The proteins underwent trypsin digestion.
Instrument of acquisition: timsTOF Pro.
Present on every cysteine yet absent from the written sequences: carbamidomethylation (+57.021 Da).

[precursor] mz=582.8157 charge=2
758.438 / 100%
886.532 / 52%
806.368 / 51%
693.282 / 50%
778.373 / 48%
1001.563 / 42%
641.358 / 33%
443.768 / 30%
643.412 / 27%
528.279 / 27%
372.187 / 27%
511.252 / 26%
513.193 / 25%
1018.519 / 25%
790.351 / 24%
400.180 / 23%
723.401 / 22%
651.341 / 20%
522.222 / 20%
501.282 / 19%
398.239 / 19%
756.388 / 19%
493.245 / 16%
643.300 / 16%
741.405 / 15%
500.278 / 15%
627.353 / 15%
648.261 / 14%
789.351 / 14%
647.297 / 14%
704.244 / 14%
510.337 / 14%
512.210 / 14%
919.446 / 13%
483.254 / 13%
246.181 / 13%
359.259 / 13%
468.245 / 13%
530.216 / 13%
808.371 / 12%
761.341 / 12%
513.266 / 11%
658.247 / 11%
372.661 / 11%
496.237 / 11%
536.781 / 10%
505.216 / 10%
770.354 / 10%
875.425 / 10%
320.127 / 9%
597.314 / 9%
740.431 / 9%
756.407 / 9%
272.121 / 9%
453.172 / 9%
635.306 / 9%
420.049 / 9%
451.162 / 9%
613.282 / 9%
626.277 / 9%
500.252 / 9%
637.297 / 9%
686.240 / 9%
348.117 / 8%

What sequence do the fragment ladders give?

Precursor at m/z 582.8157 and 2+, hence neutral mass 1163.617 Da.

For the y series, read from the C-terminus and start from water plus a proton (19.018):
y2 246.181: +227.163 = a gap consistent with K + V
y3 359.259: +113.078 = L/I
y ion 643.412: +284.153 = a gap consistent with Q + R
y ion 758.438: +115.026 = D
y ion 886.532: +128.094 = K
y ion 1001.563: +115.031 = D
The gap from the last y ion to the whole peptide (MH+) is 163.06, which corresponds to Y

Start at 1.007 (a proton) and follow the b series from the N-terminus:
b ion 522.222: +521.215 = unidentified residues
b ion 693.282: +171.060 = a gap consistent with G + N
b ion 806.368: +113.086 = L/I
b ion 919.446: +113.078 = L/I
b ion 1018.519: +99.073 = V
The whole peptide (MH+ - H2O) lies 128.09 above the last b ion, matching K

What the steps support is YDKD(171.060 Da)LLVK; they leave the rest open. L is written for L/I.

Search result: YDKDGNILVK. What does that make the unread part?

171.060 = GN (calculated 171.064)
Calculated mass 1163.619 Da; observed 1163.617 Da.

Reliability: firm
Identified fragments:
246.181,y2
359.259,y3
398.239,internal-GNIL
400.180,internal-DGNI
443.768,y8^2
501.282,y9^2
522.222,b4
643.412,y6
693.282,b6
740.431,y7-H2O
741.405,y7-NH3
758.438,y7
778.373,a7
789.351,b7-NH3
806.368,b7
886.532,y8
919.446,b8
1001.563,y9
1018.519,b9